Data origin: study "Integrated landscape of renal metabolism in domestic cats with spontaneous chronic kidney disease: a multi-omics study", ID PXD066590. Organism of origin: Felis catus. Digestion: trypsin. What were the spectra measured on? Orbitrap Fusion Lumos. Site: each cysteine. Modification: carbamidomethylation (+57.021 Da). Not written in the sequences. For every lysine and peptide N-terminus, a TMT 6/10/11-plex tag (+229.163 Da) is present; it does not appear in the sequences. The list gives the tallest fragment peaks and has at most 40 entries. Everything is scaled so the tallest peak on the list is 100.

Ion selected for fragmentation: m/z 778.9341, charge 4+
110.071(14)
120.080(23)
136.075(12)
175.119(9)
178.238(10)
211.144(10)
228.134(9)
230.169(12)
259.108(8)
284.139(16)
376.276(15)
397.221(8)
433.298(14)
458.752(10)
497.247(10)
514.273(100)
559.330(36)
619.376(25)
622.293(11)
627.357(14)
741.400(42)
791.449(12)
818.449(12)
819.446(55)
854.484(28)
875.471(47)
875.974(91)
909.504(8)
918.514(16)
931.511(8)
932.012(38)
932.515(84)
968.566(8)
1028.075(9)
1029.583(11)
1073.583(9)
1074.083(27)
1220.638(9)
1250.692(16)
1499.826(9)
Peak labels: Imm-H (110.071), Imm-Y (136.075), y1 (175.119), int. PL (211.144), int. NI (228.134), whole tag (230.169), int. PW (284.139), int. IPW (397.221), y5-NH3 (497.247), y5 (514.273), b3 (559.330), y6 (627.357), y7 (741.400), a5 (791.449), b13(2+) (818.449), b5 (819.446), y8 (854.484), b14(2+) (875.471), b14(2+) isotope (875.974), b15(2+) (932.012), b7 (1029.583), b17(2+) (1073.583), y11 (1250.692)
Sequences that fit:
- TVEPYPLVIAGEHNIPWLLNLPGQGR (90%)
Monoisotopic mass: 3111.7072 Da | Error: +0.0 ppm | Intensity explained: 67% | Bonds covered: 12 of 25 | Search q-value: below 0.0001 | Protein: Gamma-glutamylaminecyclotransferase (GGACT, A0ABI7WN98) | Species: Felis catus | Precursor neutral mass: 3111.707 Da | Residues whose order the peaks leave open: T1-E3, P4-Y5, P6-L7, V8-H13, P16-W17, P22-G25